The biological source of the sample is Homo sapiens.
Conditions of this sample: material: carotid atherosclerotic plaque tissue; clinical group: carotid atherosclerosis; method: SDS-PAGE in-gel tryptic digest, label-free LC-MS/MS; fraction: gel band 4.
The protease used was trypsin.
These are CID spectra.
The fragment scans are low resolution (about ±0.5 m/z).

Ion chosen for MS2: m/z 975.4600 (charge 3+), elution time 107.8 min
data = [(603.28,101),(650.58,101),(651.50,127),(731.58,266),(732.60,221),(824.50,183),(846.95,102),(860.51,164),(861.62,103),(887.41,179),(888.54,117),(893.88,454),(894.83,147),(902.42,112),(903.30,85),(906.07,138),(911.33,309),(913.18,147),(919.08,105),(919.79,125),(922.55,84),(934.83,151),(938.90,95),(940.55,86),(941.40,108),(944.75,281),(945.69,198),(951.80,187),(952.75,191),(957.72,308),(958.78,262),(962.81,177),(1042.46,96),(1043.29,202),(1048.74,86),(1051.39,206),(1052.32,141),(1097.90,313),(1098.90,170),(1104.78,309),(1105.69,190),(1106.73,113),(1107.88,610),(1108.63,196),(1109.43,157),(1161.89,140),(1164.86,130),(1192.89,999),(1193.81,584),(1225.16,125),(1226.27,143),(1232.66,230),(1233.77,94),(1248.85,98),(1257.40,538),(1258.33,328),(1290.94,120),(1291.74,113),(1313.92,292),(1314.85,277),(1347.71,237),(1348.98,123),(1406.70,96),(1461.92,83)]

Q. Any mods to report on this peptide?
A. Yes, it has propionamide on C16 and carbamidomethylation on C19.

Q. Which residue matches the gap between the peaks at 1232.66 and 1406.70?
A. The gap is 174.04, which matches cysteine (C) with propionamide, residue mass 174.05.

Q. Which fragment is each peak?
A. y6 = 731.58, y9 = 944.75, y10 = 1104.78, y12 = 1232.66, y13 = 1406.70, y18 2+ = 951.80, y20 2+ = 1051.39, y21 2+ = 1107.88, y23 2+ = 1192.89, y24 2+ = 1257.40, y25 2+ = 1313.92, b8 = 824.50, b9 = 952.75, b14 = 1461.92, b18 2+ = 911.33, b22 2+ = 1097.90, b23 2+ = 1161.89, b24 2+ = 1226.27, b25 2+ = 1290.94, y9 13C = 945.69, y10 13C = 1105.69, y12 13C = 1233.77

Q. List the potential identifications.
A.
1) LGQLEGLLQAHGDEGC[Propionamide]GAC[Carbamidomethyl]GGVQEELGR (90%)